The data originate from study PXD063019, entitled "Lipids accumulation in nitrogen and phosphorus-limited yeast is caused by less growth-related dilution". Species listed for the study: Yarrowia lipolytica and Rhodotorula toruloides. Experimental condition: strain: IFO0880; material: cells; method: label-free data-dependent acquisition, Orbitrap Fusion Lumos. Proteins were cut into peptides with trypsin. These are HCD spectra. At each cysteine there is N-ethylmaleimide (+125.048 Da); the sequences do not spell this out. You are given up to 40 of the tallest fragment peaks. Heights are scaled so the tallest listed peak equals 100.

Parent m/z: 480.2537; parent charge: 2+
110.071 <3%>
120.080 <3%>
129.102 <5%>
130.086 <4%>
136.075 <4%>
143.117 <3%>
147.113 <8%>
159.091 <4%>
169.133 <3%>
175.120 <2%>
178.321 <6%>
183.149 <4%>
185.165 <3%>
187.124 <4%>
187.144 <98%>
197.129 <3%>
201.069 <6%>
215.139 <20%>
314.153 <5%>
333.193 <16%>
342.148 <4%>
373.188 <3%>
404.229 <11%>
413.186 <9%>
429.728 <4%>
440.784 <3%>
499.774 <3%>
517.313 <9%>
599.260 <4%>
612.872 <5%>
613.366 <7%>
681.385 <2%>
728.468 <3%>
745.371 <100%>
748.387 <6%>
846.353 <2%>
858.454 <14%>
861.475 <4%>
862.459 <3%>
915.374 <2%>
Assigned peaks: 147.113 -> y1; 333.193 -> y2; 404.229 -> y3; 517.313 -> y4; 745.371 -> y5; 373.188 -> y5^2+; 858.454 -> y6; 429.728 -> y6^2+; 215.139 -> b2; 129.102 -> y1-H2O; 130.086 -> y1-NH3; 197.129 -> b2-H2O; 187.144 -> a2; 314.153 -> LC-CO internal; 342.148 -> LC internal; 413.186 -> CLA internal; 599.260 -> CLAW internal; 159.091 -> Imm-W
Suggested sequence: TLCLAWK
Est. probability: 99%
Mods: only the fixed ones
Molecular formula: C45H70N10O11S
Calculated mass: 958.4946 Da
Error: -1.9 ppm
Share of listed intensity explained: 80%
Cleavages seen: 6 of 6
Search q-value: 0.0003
Observed mass: 958.493 Da
Residues the ladder does not order: none